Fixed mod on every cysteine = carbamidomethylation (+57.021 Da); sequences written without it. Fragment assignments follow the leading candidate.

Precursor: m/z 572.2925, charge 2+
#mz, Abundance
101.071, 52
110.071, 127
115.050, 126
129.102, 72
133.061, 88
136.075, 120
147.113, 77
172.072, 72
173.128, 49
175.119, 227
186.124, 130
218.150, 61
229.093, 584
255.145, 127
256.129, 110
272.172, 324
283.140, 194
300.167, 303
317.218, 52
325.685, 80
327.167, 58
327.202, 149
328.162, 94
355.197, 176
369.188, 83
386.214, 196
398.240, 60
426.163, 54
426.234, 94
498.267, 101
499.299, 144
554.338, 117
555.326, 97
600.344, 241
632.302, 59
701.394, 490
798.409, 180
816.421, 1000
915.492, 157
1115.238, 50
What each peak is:
175.119 → y1
272.172 → y2
386.214 → y3
499.299 → y4
600.344 → y5
701.394 → y6
816.421 → y7
915.492 → y8
115.050 → b2
229.093 → b3
328.162 → b4
255.145 → y2-NH3
369.188 → y3-NH3
798.409 → y7-H2O
426.163 → b5-NH3
300.167 → a4
172.072 → int GN
426.234 → int TINP
Likeliest peptide: GGNVDTTINPR (near certain)
Precursor mass error: +2.1 ppm; Cleavages seen: 9 of 10; Protein's organism: Mycobacterium tuberculosis; Neutral mass: 1142.570 Da

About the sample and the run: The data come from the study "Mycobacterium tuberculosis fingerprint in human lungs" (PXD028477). Organisms in this study: Homo sapiens and Mycobacterium tuberculosis H37Rv. Sample conditions: material: exhaled breath condensate; extract: total protein, trypsin digest. The proteins underwent trypsin digestion. The data come from Q Exactive HF-X.